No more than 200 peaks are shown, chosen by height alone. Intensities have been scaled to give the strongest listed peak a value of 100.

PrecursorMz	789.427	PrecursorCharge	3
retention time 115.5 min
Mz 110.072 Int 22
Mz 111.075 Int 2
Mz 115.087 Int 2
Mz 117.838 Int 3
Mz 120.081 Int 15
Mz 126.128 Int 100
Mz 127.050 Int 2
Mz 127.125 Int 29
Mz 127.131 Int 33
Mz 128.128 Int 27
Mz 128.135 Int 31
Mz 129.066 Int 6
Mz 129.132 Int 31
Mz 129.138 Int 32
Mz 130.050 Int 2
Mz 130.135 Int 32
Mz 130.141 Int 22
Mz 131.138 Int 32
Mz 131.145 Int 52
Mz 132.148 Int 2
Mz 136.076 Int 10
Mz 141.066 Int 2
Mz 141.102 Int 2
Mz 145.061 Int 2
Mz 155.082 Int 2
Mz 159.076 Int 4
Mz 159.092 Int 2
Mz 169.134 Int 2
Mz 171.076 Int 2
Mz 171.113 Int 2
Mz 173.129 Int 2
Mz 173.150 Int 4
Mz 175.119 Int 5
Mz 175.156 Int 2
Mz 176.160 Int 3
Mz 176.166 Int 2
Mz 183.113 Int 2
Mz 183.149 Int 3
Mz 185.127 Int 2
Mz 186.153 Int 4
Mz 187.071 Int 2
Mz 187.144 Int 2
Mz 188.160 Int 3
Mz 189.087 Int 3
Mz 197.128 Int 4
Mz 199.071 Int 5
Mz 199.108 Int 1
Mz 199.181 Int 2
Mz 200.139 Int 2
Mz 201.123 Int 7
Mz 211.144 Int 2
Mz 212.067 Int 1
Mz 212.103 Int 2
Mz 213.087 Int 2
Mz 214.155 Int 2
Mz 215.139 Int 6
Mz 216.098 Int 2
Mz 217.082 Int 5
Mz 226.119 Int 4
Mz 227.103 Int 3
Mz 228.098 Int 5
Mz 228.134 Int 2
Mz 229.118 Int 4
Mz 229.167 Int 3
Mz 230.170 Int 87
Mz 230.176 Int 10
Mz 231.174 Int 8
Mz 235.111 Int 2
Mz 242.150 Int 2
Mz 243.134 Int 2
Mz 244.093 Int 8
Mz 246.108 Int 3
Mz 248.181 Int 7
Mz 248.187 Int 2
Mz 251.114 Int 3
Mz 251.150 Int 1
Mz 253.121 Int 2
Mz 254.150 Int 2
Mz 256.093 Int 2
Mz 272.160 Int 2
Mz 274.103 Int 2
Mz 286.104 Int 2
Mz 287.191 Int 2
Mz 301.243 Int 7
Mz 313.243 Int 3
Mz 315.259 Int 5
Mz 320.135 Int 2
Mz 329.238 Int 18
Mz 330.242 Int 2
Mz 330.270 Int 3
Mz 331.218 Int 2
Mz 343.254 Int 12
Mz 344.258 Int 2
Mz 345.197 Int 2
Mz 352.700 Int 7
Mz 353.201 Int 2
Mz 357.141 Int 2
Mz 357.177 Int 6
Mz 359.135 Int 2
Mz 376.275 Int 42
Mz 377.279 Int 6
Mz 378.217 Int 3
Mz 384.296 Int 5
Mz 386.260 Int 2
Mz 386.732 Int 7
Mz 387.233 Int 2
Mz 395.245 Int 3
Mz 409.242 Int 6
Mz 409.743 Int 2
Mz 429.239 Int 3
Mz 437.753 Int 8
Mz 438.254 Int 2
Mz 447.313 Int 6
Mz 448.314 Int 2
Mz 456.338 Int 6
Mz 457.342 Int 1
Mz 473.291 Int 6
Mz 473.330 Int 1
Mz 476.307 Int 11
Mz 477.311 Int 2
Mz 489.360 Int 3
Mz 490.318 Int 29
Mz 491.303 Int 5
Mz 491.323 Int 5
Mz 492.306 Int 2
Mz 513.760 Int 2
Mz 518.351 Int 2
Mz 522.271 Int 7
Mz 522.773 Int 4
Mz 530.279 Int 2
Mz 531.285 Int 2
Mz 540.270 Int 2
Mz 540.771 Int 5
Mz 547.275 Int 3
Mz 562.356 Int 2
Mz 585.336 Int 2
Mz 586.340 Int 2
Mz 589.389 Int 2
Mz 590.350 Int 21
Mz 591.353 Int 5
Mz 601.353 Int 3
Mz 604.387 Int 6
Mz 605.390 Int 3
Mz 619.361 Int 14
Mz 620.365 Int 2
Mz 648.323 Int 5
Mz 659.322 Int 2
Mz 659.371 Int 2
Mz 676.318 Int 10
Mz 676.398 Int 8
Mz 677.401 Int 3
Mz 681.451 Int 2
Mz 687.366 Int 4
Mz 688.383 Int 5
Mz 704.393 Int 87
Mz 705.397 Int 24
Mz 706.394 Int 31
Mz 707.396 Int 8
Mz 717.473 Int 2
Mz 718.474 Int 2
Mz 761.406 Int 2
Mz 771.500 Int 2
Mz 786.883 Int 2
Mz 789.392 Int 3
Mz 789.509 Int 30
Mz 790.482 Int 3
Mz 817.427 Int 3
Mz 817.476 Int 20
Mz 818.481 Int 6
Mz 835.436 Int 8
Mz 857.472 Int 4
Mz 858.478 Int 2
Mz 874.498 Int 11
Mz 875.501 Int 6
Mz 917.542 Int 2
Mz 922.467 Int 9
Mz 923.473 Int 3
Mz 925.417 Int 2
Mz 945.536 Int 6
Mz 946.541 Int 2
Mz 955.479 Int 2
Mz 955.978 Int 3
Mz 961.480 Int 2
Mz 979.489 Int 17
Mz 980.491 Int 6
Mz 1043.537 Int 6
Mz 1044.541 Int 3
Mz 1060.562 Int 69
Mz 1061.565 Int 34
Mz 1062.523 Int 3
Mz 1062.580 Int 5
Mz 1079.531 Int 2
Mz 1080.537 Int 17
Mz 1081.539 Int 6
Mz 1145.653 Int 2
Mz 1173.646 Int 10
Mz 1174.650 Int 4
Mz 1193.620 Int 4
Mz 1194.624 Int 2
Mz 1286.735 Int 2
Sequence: [+229.1629]-VFNNIGADLLTGSESENK[+229.1629]
Conf.: 99%
Calculated mass: 2365.2531 Da; Bonds covered: 17 of 17; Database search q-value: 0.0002; Protein match: SCY1-like protein 2 (SCYL2, Q6P3W7); Location: 648-665; Observed mass: 2365.259 Da; Residues the ladder does not order: none
Fragment matches:
ion	m/z
imm F	120.081
reporter	126.128
internal GS-H2O	127.050
reporter	127.125
reporter	127.131
reporter	128.128
reporter	128.135
internal GA	129.066
reporter	129.132
reporter	129.138
reporter	130.135
reporter	130.141
reporter	131.138
reporter	131.145
reporter iso1	132.148
internal TG-H2O	141.066
internal GS	145.061
internal TG	159.076
internal IG	171.113
internal AD	187.071
internal LT-CO	187.144
internal SE-CO	189.087
internal LT-H2O	197.128
internal SE-H2O	199.071
internal NI-CO	200.139
internal DL-CO	201.123
internal LT	215.139
internal EN-CO	216.098
internal SE	217.082
internal TGS-H2O	228.098
internal NI	228.134
internal DL	229.118
intact tag	230.170
intact tag iso1	231.174
internal IGA	242.150
internal EN	244.093
internal TGS	246.108
internal LTG-H2O	254.150
internal GSE-H2O	256.093
internal LTG	272.160
internal GSE	274.103
a1+	301.243
b1+	329.238
b1+ iso1	330.242
internal IGAD	357.177
y1+	376.275
y1+ iso1	377.279
y2-NH3+	473.291
b2+	476.307
b2+ iso1	477.311
y2+	490.318
y2+ iso1	491.323
y8++	540.771
a3+	562.356
b3+	590.350
b3+ iso1	591.353
y3-H2O+	601.353
y3+	619.361
y3+ iso1	620.365
a4+	676.398
a4+ iso1	677.401
b4-NH3+	687.366
y4-H2O+	688.383
b4+	704.393
b4+ iso1	705.397
y4+	706.394
y4+ iso1	707.396
y5-H2O+	817.427
b5+	817.476
b5+ iso1	818.481
y5+	835.436
b6-NH3+	857.472
b6-NH3+ iso1	858.478
b6+	874.498
b6+ iso1	875.501
a7+	917.542
y6+	922.467
y6+ iso1	923.473
b7+	945.536
b7+ iso1	946.541
y7-H2O+	961.480
y7+	979.489
y7+ iso1	980.491
b8-NH3+	1043.537
b8-NH3+ iso1	1044.541
b8+	1060.562
b8+ iso1	1061.565
y8-H2O+	1062.523
y8+	1080.537
y8+ iso1	1081.539
a9+	1145.653
b9+	1173.646
b9+ iso1	1174.650
y9+	1193.620
y9+ iso1	1194.624
b10+	1286.735

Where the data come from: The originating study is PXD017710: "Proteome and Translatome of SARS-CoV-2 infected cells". The sample was prepared from Homo sapiens. Experimental condition: run type: fraction series; material: cells; fraction: 5. The digestion used trypsin. Instrument: Q Exactive HF; fragmentation: HCD.